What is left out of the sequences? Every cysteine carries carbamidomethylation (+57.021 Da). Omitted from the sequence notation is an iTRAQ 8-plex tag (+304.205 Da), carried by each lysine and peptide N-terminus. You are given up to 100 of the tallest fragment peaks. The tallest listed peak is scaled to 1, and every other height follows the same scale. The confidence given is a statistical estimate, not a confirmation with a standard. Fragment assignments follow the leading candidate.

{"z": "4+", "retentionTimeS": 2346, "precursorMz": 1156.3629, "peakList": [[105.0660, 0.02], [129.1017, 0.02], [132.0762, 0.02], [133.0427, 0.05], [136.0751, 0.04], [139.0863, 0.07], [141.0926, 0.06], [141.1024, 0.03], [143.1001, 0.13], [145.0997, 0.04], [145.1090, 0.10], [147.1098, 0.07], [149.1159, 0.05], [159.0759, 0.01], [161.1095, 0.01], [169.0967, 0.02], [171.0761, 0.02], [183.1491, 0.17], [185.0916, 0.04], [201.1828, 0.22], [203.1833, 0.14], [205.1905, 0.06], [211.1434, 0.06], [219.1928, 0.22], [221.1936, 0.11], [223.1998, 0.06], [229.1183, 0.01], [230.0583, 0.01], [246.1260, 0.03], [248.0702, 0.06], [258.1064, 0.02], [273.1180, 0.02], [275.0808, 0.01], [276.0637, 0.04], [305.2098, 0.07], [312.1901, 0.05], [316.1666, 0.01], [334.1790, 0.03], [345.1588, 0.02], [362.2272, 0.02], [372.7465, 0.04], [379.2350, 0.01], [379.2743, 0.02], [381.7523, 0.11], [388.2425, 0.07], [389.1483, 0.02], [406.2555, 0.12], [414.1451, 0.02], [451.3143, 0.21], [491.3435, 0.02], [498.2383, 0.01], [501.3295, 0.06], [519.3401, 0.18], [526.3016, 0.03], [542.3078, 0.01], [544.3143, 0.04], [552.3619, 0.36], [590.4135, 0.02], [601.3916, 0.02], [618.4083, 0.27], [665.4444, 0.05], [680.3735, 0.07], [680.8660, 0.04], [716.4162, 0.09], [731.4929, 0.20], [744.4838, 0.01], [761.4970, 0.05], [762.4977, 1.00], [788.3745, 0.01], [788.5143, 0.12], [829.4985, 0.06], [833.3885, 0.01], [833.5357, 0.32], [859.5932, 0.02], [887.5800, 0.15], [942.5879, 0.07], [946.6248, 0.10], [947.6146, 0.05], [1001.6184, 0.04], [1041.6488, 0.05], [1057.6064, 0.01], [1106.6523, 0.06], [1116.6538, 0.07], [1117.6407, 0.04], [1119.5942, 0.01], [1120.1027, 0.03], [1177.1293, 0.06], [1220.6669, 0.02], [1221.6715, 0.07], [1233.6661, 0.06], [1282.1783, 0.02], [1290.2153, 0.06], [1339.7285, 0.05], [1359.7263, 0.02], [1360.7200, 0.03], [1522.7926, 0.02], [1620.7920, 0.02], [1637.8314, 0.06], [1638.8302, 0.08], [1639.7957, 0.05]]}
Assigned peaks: 451.3143 (y1), 552.3619 (y2), 665.4444 (y3), 762.4977 (y4), 381.7523 (y4²⁺), 833.5357 (y5), 946.6248 (y6), 1106.6523 (y7), 1221.6715 (y8), 406.2555 (b1), 519.3401 (b2), 618.4083 (b3), 731.4929 (b4), 788.5143 (b5), 887.5800 (b6), 1001.6184 (b7), 1116.6538 (b8), 1359.7263 (b10), 1522.7926 (b11), 1637.8314 (b12), 1119.5942 (b15²⁺), 1177.1293 (b16²⁺), 1233.6661 (b17²⁺), 1290.2153 (b18²⁺), 1339.7285 (b19²⁺), 744.4838 (y4-H2O), 372.7465 (y4-H2O²⁺), 501.3295 (b2-H2O), 1620.7920 (b12-NH3), 491.3435 (a2), 590.4135 (a3), 141.1024 (PA-CO internal), 159.0759 (AS internal), 169.0967 (PA internal), 183.1491 (PI-CO internal), 211.1434 (PI internal), 229.1183 (DL internal), 230.0583 (SC-H2O internal), 248.0702 (SC internal), 273.1180 (SNA internal), 276.0637 (N(+0.98)C internal), 312.1901 (PIT internal), 345.1588 (CLA internal), 389.1483 (N(+0.98)CL internal), 601.3916 (PAK internal), 716.4162 (DPAK internal), 829.4985 (PAKDL internal), 942.5879 (PAKDLI internal), 133.0427 (imm. C(cam)), 136.0751 (imm. Y), 305.2098 (whole tag), 1120.1027 (b15²⁺ iso1), 1360.7200 (b10 iso1), 1638.8302 (b12 iso1)
Likeliest peptide: TIVLGVNDNEYDPAKDLIVSNASCTTN(+0.98)CLAPITK picked at isotope +2
Conf.: 0.70
Other contenders: TIVLGVNDNEYDPAKDLIVSNASCTTNCLAPITK picked at isotope +3 (prob. 0.15); TIVLGVNDNEYDPAKDLIVSN(+0.98)ASCTTNCLAPITK picked at isotope +2 (prob. 0.05)
The extra dalton could be deamidation or an isotope peak.
Precursor neutral mass: 4621.422 Da (M+2 peak)

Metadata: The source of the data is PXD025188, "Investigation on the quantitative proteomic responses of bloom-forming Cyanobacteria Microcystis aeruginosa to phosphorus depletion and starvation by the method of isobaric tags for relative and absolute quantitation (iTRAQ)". Sample: Microcystis aeruginosa. Sample conditions: strain: FACHB-905; material: cells; medium: BG-11 with varied phosphorus; time: 7 days; mixed conditions: phosphorus 5.4 mg/L (2 replicates), 0.054 mg/L (3 replicates), 0 mg/L (3 replicates); fraction: SCX fraction 7. The peptides come from proteins digested with trypsin. Fragmentation by HCD; spectra measured on Q Exactive HF.